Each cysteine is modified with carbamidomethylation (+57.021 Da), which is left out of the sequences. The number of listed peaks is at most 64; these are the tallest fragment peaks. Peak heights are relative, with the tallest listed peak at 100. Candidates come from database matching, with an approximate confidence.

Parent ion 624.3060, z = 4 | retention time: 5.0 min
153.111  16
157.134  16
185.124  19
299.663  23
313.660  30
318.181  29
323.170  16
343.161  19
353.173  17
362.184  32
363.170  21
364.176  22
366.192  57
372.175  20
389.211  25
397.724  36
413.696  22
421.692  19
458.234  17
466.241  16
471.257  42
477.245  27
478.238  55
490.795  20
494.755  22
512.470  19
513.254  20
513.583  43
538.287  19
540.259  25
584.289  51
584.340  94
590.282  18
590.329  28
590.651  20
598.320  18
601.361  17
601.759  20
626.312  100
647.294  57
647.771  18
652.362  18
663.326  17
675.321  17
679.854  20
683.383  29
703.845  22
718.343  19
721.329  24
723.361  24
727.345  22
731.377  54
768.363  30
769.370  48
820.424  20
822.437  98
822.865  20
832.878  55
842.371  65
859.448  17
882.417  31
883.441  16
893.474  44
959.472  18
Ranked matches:
- KIDNLM[Oxidation]VEELDGSKNEWGWSK, 90%
Calculated monoisotopic mass: 2493.1846 Da; Precursor mass error: +4.1 ppm; Protein match: Enolase (ENO, Q8IJN7); Position in protein: 89-109; Protein's organism: Plasmodium falciparum
Peaks accounted for:
m/z 477.245: y4
m/z 663.326: y5
m/z 647.294: y11^2
m/z 703.845: y12^2
m/z 768.363: y13^2
m/z 832.878: y14^2
m/z 882.417: y15^2
m/z 675.321: y17^3
m/z 471.257: b4
m/z 584.340: b5
m/z 731.377: b6
m/z 366.192: b6^2
m/z 343.161: int IDN
m/z 372.175: int EEL

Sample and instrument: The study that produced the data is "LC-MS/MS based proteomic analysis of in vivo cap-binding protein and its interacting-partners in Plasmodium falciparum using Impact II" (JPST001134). Biological source: Plasmodium falciparum 3D7. The study asks which Plasmodium falciparum proteins bind the mRNA 5′-cap in vivo, to test whether eIF4E, eIF4A and eIF4G form an eIF4F complex. Native parasite protein extract was bound to m7GTP agarose beads, eluted with m7GTP and analysed by LC-MS/MS, with non-methylated GTP beads as the control. Protease used: trypsin. Spectrometer: impact II.